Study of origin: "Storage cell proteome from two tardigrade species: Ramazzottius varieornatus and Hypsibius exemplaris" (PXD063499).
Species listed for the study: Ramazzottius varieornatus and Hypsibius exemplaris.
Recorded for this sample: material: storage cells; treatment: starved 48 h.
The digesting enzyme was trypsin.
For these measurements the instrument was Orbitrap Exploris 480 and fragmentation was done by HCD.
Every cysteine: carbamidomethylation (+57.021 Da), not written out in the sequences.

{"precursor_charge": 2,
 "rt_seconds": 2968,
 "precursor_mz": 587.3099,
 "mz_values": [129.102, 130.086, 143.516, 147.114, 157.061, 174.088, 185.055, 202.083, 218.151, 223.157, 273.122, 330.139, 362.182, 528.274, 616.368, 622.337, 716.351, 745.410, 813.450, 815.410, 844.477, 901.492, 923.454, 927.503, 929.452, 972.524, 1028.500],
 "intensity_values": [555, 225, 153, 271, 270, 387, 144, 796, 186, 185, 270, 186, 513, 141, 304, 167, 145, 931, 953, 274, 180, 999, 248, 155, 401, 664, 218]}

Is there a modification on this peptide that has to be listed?
No, there is none to report.

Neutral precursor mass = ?
That works out to 1172.605 Da: (m/z − 1.00728) × 2.

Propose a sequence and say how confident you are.
#1 NSAGVEAVDIAK | 99%

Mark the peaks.
y1-H2O at 129.102; y1-NH3 at 130.086; y1 at 147.114; a2 at 174.088; b2-NH3 at 185.055; b2 at 202.083; y2 at 218.151; b3 at 273.122; b4 at 330.139; y6 at 616.368; y7 at 745.410; y8 at 844.477; y9 at 901.492; y10 at 972.524